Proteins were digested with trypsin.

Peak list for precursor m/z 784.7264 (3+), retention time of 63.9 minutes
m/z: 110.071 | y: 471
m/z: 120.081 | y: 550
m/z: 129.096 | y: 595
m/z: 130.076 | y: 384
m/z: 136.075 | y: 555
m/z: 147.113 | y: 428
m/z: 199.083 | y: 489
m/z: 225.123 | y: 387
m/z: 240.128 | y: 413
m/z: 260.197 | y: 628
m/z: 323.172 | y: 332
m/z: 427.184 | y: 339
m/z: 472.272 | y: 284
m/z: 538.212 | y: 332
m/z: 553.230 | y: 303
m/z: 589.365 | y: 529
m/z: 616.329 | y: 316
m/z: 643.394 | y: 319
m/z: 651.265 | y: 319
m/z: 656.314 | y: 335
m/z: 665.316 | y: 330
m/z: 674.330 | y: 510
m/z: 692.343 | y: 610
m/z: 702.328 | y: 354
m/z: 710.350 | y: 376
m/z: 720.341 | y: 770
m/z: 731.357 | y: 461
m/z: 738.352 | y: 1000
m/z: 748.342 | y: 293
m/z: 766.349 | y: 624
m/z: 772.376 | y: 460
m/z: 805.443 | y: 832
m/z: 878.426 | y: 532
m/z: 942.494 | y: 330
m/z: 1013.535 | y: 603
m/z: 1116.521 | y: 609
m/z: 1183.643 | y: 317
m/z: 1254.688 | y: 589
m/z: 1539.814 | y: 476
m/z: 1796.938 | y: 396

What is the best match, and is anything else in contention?
  [Gln->pyro-Glu]-QIDSESGLADVAAVAHPSFVDIK (prob. 99%)

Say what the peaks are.
y7 805.443
y2 260.197
y9 1013.535
y12 1254.688
Imm-F 120.081
y15 1539.814
Imm-H 110.071
y1 147.113
y18 1796.938
b2 225.123
b4 427.184
b5-H2O 538.212
y8 942.494
y11 1183.643

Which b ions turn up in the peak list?
b2 and b4.

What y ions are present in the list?
y1, y2, y7, y8, y9, y11, y12, y15 and y18.